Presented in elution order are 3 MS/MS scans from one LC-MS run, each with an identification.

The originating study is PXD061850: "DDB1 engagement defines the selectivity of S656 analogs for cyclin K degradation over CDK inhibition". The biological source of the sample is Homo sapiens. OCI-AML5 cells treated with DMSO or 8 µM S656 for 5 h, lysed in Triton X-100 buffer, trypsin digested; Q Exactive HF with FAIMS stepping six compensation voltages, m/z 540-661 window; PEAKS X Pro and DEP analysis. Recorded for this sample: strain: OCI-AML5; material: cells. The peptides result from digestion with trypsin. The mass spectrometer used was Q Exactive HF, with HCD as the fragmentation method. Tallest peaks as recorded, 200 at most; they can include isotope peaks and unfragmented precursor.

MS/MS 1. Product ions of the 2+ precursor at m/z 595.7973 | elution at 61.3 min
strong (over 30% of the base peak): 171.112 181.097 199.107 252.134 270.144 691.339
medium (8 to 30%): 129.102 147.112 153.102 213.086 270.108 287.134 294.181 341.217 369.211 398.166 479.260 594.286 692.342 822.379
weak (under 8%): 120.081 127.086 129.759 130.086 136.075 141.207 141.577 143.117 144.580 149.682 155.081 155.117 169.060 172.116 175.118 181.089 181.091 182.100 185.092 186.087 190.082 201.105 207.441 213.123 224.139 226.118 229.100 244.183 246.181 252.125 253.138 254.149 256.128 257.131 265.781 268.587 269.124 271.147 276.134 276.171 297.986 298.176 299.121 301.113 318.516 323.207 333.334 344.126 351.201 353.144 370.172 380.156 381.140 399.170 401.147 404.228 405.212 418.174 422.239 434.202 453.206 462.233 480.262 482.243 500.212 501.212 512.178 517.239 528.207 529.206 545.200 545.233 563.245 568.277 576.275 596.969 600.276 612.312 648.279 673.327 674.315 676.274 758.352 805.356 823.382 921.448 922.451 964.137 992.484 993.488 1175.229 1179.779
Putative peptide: [Delta:H(2)C(2)]-ATAVMPDGQFK
Confidence: highly likely
Error: -0.1 ppm
Assigned peaks: 120.081 = F immonium; 129.102 = y1-H2O; 130.086 = y1-NH3; 147.112 = y1; 171.112 = a2; 172.116 = a2 isotope; 181.097 = b2-H2O; 182.100 = b2-H2O isotope; 185.092 = internal PD-CO; 186.087 = internal GQ; 199.107 = b2; 201.105 = internal MP-CO; 213.086 = internal PD; 229.100 = internal MP; 252.134 = b3-H2O; 253.138 = b3-H2O isotope; 270.108 = internal PDG; 270.144 = b3; 271.147 = b3 isotope; 276.134 = internal QF; 276.171 = y2-H2O; 294.181 = y2; 301.113 = internal DGQ; 341.217 = a4; 344.126 = internal MPD; 351.201 = b4-H2O; 369.211 = b4; 398.166 = internal PDGQ; 399.170 = internal PDGQ isotope; 401.147 = internal MPDG; 404.228 = y3-H2O; 405.212 = y3-NH3; 422.239 = y3; 462.233 = y4-NH3; 479.260 = y4; 480.262 = y4 isotope; 482.243 = b5-H2O; 545.233 = internal PDGQF; 576.275 = y5-H2O; 673.327 = y6-H2O; 674.315 = y6-NH3; 691.339 = y6; 692.342 = y6 isotope; 805.356 = y7-NH3; 822.379 = y7; 823.382 = y7 isotope; 921.448 = y8; 922.451 = y8 isotope; 992.484 = y9; 993.488 = y9 isotope

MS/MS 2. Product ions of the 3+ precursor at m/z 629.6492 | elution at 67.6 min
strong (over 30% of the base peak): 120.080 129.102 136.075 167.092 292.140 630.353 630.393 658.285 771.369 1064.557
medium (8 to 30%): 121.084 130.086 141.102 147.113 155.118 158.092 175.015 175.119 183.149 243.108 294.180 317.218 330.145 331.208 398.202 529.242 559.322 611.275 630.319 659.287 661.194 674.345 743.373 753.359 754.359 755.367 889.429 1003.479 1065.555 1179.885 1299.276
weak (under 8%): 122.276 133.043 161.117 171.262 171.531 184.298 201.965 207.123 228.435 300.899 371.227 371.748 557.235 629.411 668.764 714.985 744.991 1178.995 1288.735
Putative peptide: [Delta:H(2)C(2)]-KGGEMEILNNTDNQGIK
Confidence: highly likely
Error: +2.9 ppm
Assigned peaks: 129.102 = y1-H2O; 130.086 = y1-NH3; 147.113 = y1; 155.118 = b1; 317.218 = y3; 398.202 = b4; 529.242 = b5; 559.322 = y5; 658.285 = b6; 659.287 = b6 isotope; 674.345 = y6; 743.373 = a7; 753.359 = b7-H2O; 754.359 = b7-H2O isotope; 771.369 = b7; 889.429 = y8; 1003.479 = y9

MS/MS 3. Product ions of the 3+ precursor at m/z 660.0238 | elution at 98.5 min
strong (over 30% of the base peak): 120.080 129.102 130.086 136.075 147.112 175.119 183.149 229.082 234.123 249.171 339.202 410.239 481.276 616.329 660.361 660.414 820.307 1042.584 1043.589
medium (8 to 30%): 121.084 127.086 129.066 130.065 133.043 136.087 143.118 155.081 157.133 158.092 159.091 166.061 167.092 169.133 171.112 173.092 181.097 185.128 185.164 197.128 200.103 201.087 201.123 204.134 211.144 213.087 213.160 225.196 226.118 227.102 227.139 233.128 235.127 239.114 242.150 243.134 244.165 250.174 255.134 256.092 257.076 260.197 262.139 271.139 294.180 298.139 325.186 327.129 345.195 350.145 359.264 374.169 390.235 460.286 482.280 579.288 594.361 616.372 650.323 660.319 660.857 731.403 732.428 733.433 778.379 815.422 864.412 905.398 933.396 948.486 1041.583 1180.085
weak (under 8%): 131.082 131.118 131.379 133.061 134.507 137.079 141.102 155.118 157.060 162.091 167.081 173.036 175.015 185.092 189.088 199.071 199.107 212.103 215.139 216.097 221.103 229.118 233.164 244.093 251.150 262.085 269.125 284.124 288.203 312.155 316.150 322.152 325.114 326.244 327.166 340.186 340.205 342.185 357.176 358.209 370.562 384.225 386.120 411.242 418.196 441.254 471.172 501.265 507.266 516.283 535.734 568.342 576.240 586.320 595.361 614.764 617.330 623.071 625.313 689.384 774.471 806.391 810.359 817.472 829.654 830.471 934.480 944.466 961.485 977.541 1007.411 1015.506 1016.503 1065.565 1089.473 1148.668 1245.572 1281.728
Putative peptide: [Delta:H(2)C(2)]-ALQAAIQQLAEAQPEATAK
Confidence: highly likely
Error: -1.8 ppm
Assigned peaks: 129.102 = y1-H2O; 130.086 = y1-NH3; 147.112 = y1; 183.149 = a2; 201.123 = y2-NH3; 211.144 = b2; 271.139 = internal QAA; 298.139 = internal PEA; 339.202 = b3; 340.205 = b3 isotope; 384.225 = internal LQAA; 390.235 = y4; 410.239 = b4; 411.242 = b4 isotope; 481.276 = b5; 482.280 = b5 isotope; 501.265 = y5-H2O; 594.361 = b6; 595.361 = b6 isotope; 616.329 = y6; 617.330 = y6 isotope; 815.422 = y8; 944.466 = y9; 1015.506 = y10; 1016.503 = y10 isotope